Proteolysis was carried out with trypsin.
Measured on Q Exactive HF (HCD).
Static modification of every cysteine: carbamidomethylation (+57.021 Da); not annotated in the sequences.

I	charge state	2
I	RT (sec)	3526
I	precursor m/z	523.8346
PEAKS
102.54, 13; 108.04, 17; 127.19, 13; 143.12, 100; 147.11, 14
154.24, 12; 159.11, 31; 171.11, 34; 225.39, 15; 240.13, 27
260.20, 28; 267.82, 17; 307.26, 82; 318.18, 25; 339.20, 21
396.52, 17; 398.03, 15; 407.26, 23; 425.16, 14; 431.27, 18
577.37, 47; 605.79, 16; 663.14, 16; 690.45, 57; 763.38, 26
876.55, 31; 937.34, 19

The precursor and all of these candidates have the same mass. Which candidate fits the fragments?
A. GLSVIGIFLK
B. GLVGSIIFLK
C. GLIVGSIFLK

A fits best. Matched b and y ions: 7 for A, 5 for B and 5 for C.

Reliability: secure, 99%
Explained peaks:
mz,ion
147.11,y1
260.20,y2
407.26,y3
577.37,y5
690.45,y6
876.55,y8
171.11,b2
240.13,b3-H2O
339.20,b4-H2O
143.12,a2
318.18,int GIF
431.27,int IGIF